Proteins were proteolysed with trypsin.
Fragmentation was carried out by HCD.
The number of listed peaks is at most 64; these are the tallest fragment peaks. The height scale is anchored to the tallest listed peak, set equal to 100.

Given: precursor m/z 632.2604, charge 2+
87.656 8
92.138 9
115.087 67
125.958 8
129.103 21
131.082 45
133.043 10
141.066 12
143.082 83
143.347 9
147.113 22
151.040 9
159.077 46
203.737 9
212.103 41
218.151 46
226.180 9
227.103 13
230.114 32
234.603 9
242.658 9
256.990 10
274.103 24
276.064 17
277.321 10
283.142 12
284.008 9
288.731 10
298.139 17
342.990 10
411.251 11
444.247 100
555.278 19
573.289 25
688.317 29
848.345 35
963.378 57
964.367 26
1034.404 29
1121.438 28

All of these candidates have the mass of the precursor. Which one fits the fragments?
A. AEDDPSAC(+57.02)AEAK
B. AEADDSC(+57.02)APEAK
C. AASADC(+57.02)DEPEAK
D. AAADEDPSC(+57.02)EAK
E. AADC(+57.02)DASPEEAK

The peptide is AASADC(+57.02)DEPEAK (C).

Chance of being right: 99%
Peak annotations: y4 (444.247) | b2 (143.082) | a2 (115.087) | y8 (963.378) | y2 (218.151) | internal AS (159.077) | internal AS-CO (131.082) | b3-H2O (212.103) | y7 (848.345) | b3 (230.114) | y9 (1034.404) | y6 (688.317) | y10 (1121.438) | y5 (573.289) | internal SAD (274.103) | y1 (147.113) | y1-H2O (129.103) | y5-H2O (555.278) | internal PEA (298.139) | internal DC(+57.02) (276.064) | internal EP (227.103) | b4-H2O (283.142) | internal AS-H2O (141.066) | Imm-C(cam) (133.043)